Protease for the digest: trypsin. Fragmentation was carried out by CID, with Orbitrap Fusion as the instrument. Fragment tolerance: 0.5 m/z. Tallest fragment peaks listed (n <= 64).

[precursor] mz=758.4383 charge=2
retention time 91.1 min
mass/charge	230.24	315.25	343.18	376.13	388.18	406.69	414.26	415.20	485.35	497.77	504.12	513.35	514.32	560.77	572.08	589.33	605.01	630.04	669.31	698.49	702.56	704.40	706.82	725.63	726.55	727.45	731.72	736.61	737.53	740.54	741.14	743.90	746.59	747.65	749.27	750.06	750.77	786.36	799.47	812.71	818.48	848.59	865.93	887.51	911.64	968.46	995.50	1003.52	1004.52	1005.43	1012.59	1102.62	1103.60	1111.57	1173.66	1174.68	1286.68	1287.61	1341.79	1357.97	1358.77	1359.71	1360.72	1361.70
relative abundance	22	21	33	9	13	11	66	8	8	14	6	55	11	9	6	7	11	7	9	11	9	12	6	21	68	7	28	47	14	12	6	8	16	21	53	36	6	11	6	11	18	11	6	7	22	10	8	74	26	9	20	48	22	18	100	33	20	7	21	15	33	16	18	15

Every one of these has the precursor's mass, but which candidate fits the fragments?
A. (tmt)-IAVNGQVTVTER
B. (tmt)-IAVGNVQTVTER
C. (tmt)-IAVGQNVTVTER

C fits best. Matches (b and y ions) = 14 for A, 12 for B and 16 for C.

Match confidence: 99%
Peak assignments: 315.25 a1, 343.18 b1, 388.18 y3-NH3, 414.26 b2, 415.20 b2 13C, 485.35 a3, 504.12 y4, 513.35 b3, 514.32 b3 13C, 698.49 b5, 704.40 y6, 749.27 parent-H2O++, 818.48 y7, 911.64 b7, 995.50 b8-NH3, 1003.52 y9, 1004.52 y9 13C, 1012.59 b8, 1102.62 y10, 1103.60 y10 13C, 1111.57 b9, 1173.66 y11, 1174.68 y11 13C, 1341.79 b11